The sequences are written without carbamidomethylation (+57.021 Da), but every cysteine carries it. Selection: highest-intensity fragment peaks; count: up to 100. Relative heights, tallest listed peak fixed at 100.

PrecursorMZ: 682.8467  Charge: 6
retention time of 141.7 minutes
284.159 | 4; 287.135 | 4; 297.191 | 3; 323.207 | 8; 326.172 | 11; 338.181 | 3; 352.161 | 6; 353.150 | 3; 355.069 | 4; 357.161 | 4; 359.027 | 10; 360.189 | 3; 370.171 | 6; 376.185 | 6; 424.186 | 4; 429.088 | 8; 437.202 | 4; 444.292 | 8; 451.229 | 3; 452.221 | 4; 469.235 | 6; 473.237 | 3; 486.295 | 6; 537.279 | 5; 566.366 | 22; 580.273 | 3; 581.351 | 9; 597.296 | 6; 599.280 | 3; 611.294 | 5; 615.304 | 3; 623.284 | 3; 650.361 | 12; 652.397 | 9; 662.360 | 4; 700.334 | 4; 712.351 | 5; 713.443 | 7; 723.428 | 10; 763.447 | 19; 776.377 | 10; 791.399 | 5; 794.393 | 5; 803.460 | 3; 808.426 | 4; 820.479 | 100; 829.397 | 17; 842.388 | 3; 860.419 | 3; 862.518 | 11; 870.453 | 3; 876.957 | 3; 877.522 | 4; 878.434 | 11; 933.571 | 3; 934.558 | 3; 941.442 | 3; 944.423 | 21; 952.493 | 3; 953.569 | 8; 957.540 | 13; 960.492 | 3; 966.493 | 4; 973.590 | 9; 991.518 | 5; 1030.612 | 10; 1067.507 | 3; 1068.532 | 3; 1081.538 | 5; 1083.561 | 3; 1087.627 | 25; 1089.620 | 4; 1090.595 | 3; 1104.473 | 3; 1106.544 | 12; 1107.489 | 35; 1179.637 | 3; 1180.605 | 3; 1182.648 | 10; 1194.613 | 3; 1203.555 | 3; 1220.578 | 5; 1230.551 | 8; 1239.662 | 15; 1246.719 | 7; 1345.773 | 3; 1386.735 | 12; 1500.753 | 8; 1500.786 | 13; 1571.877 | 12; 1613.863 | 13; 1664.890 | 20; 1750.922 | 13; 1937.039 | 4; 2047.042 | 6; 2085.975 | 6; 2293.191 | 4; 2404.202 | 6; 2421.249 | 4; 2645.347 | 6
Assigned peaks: 444.292 y4, 581.351 y5 +H, 723.428 y7 +AA, 820.479 y8 +P, 957.540 y9 +H, 1182.648 y11 +PQ, 1239.662 y12 +G, 1386.735 y13 +F, 1500.786 y14 +N, 1613.863 y15 +L, 1750.922 y16 +H, 1937.039 y18 +SV, 2293.191 y21 +EVQ, 2421.249 y22 +Q, 2645.347 y24 +SH, 287.135 b3 +ANT, 615.304 b6 +TVQ, 803.460 y8-NH3, 960.492 y18-NH3^2+, 2404.202 y22-NH3, 370.171 b4-H2O, 469.235 b5-H2O, 597.296 b6-H2O, 808.426 b8-NH3, 326.172 int. PID, 376.185 int. IDF, 473.237 int. PIDF
Candidate peptides:
1. ANTTVQPIDFFNVSHQEVQSVHLNFGPQHPAAHGVLR 0.99
PTMs: none
Calculated monoisotopic mass: 4091.0514 Da
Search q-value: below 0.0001
Measured neutral mass: 4091.037 Da

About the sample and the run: The sample was sourced from Schistosoma mansoni. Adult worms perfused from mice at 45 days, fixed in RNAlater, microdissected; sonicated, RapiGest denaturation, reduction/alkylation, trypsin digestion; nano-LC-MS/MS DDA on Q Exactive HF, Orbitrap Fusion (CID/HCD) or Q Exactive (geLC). Experimental condition: material: male head; time: adult, 45 days after mouse infection; sex: male. The digesting enzyme was trypsin.